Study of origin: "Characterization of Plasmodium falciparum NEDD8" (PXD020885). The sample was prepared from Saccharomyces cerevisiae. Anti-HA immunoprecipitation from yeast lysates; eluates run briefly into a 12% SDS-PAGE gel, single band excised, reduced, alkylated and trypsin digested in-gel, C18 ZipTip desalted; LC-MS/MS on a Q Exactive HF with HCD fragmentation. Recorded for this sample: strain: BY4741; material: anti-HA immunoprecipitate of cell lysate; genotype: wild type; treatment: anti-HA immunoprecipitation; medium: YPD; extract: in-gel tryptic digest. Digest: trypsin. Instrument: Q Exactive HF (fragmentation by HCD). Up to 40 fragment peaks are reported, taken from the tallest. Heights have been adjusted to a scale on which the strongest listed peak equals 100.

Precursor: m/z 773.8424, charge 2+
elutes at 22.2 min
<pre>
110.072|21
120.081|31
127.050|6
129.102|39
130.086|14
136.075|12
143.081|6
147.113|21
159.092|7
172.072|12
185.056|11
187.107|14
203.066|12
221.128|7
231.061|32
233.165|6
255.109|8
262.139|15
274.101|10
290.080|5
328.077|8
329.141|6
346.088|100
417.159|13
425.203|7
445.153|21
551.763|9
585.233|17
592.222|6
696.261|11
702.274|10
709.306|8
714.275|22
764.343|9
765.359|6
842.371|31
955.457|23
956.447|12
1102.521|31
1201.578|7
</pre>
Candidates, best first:
1) DDDVFLKEC[Carbamidomethyl]YDK - 0.99
Chemical formula: C67H99N15O25S
Matched intensity: 74%
Bond coverage: 10 of 11
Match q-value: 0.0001
From protein: Tryptophan--tRNA ligase, cytoplasmic (WRS1, Q12109)
Residues: 354-365
Measured neutral mass: 1545.670 Da
Interpreted peaks: 120.08 -> immonium F, 129.10 -> y1-H2O, 130.09 -> y1-NH3, 136.08 -> immonium Y, 147.11 -> y1, 203.07 -> a2, 231.06 -> b2, 262.14 -> y2, 290.08 -> int. EC[Carbamidomethyl], 328.08 -> b3-H2O, 346.09 -> b3, 417.16 -> a4, 425.20 -> y3, 445.15 -> b4, 551.76 -> y8^2, 585.23 -> y4, 592.22 -> b5, 696.26 -> y5-H2O, 714.28 -> y5, 842.37 -> y6, 955.46 -> y7, 1102.52 -> y8